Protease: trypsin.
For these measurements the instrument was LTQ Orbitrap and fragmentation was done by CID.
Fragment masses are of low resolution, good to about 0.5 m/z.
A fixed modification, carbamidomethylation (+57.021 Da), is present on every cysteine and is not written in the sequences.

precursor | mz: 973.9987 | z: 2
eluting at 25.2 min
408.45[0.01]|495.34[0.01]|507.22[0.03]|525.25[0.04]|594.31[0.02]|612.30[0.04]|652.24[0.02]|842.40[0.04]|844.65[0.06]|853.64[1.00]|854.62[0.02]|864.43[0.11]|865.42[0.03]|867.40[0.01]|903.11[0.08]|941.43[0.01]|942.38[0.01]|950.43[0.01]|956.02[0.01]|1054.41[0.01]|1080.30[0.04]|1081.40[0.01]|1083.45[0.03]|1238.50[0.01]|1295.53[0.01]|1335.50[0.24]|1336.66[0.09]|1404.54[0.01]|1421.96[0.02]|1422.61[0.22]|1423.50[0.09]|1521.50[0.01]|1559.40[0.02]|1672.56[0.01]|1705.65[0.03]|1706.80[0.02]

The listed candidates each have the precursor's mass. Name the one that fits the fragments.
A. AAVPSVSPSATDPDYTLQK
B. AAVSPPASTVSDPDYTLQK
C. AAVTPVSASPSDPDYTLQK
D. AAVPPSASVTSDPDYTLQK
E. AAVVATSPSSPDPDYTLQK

AAVPSVSPSATDPDYTLQK, listed as A.

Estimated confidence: 99%
Annotation: 652.24 is y5, 864.43 is y7, 1080.30 is y9, 1335.50 is y12, 1422.61 is y13, 1705.65 is y16, 853.64 is y16++, 903.11 is y17++, 525.25 is b6, 612.30 is b7, 867.40 is b10, 1083.45 is b12, 1295.53 is b14, 1404.54 is y13-H2O, 507.22 is b6-H2O, 594.31 is b7-H2O, 950.43 is b11-H2O, 865.42 is y7 13C, 1081.40 is y9 13C, 1336.66 is y12 13C, 1423.50 is y13 13C, 1706.80 is y16 13C